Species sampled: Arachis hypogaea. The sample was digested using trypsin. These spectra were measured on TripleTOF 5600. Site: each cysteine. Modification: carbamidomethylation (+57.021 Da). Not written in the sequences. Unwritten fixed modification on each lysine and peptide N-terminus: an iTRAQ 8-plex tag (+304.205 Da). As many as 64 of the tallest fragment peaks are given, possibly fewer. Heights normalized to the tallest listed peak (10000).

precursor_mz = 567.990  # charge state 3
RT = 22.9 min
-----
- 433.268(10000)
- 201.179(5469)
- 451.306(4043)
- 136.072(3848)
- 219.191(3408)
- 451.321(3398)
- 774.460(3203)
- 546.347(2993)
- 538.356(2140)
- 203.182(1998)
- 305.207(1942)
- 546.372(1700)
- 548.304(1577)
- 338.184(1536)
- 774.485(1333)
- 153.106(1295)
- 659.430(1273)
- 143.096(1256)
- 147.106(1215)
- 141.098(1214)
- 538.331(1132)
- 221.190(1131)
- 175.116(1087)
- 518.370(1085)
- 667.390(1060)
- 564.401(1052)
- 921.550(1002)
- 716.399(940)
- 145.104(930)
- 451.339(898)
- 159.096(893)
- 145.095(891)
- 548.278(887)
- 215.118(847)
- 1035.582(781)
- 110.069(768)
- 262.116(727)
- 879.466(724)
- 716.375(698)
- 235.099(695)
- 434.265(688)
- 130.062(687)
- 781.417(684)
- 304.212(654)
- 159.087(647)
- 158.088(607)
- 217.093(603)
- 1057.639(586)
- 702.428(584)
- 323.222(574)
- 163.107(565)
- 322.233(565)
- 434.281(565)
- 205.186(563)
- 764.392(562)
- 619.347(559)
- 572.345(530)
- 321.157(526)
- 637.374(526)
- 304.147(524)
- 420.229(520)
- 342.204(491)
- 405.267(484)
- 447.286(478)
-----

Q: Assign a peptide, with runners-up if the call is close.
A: QLLDFNESK, probability 99%

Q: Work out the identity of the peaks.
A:
- y1, 451.32
- y2, 538.36
- y3, 667.39
- b1, 433.27
- b2, 546.35
- b3, 659.43
- b4, 774.46
- b5, 921.55
- b6, 1035.58
- a2, 518.37
- LLD internal, 342.20

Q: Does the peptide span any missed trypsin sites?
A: No, none.

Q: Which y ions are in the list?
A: y1, y2 and y3.

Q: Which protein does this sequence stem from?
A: Signal peptide peptidase (Ahy_A10g048128, A0A445B4H1), residues 315 to 323 (other genes whose proteins hold it: 1).